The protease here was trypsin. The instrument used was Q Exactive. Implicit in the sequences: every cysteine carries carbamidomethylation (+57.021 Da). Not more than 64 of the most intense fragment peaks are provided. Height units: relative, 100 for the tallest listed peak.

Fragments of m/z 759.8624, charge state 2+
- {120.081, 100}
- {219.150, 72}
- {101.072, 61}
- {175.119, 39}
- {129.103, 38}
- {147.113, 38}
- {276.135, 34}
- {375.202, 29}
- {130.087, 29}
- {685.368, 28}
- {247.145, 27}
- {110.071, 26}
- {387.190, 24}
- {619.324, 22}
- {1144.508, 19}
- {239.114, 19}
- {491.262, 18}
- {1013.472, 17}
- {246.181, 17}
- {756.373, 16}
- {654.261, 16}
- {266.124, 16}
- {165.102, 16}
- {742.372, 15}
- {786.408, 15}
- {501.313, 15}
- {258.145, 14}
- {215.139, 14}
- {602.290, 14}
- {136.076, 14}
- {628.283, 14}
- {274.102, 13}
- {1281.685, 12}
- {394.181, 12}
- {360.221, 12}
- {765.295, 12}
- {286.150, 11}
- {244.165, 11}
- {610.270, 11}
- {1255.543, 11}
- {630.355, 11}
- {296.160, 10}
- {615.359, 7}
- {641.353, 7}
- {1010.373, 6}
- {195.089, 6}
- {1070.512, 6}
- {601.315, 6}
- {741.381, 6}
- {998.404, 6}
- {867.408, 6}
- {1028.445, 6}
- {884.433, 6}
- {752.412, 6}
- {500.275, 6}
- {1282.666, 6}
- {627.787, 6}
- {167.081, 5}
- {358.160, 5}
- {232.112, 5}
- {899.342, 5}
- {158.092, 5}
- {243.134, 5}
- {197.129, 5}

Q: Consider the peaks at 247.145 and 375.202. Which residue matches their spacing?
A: The gap is 128.057, which matches glutamine (Q), residue mass 128.059.

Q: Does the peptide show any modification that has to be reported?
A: No, none.

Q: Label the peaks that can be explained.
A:
| m/z | ion |
|---|---|
| 110.071 | imm H |
| 120.081 | imm F |
| 129.103 | y1-H2O |
| 130.087 | y1-NH3 |
| 147.113 | y1 |
| 219.150 | a2 |
| 246.181 | y2 |
| 247.145 | b2 |
| 266.124 | internal-QH |
| 360.221 | y3 |
| 375.202 | b3 |
| 394.181 | internal-QHQ |
| 491.262 | y4 |
| 602.290 | y5-NH3 |
| 619.324 | y5 |
| 627.787 | y10-H2O^2 |
| 628.283 | b10-H2O^2 |
| 756.373 | y6 |
| 867.408 | y7-NH3 |
| 884.433 | y7 |
| 1013.472 | y8 |
| 1028.445 | b8 |
| 1144.508 | y9 |
| 1255.543 | b10-H2O |

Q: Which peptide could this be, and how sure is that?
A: VFQMEQHQMNVK [confident, 99%]

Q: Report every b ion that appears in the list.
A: b2, b3 and b8.

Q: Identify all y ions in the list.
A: y1, y2, y3, y4, y5, y6, y7, y8 and y9.

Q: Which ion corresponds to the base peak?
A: m/z 120.081 is assigned as imm F, that is, the immonium ion of phenylalanine.